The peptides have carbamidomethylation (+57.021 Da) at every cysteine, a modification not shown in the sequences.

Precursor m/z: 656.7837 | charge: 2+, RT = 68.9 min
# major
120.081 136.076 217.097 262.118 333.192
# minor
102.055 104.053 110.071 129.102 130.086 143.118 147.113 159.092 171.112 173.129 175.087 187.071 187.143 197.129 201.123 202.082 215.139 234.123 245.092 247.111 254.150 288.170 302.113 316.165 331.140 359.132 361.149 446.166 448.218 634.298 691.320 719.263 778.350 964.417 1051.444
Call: FNSGESGWDWK (firm, 99%)
Modified residues: none
Elemental formula: C60H77N15O19
Monoisotopic mass: 1311.5520 Da
Mass error: +0.6 ppm
Precursor neutral mass: 1311.553 Da
Peak annotations:
147.113	y1+
333.192	y2+
448.218	y3+
634.298	y4+
691.320	y5+
778.350	y6+
964.417	y8+
1051.444	y9+
262.118	b2+
129.102	y1-H2O+
130.086	y1-NH3+
316.165	y2-NH3+
245.092	b2-NH3+
331.140	b3-H2O+
234.123	a2+
187.071	int. GE
202.082	int. NS
302.113	int. WD
359.132	int. GWD
446.166	int. SGWD
102.055	Imm-E
120.081	Imm-F
159.092	Imm-W

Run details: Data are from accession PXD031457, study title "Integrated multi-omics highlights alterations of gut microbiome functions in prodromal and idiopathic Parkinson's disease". Multi-omics study (metagenomics, metatranscriptomics, metabolomics and metaproteomics) of fecal microbiomes from people with Parkinson's disease, people with idiopathic REM sleep behaviour disorder (a prodrome of Parkinson's disease) and healthy controls. These runs are label-free metaproteomics of stool samples, aimed at functional differences of the gut microbiome between the groups. Conditions of this sample: organism: human gut metagenome; material: feces. Proteins were subjected to digestion with trypsin. For these measurements the instrument was Q Exactive HF.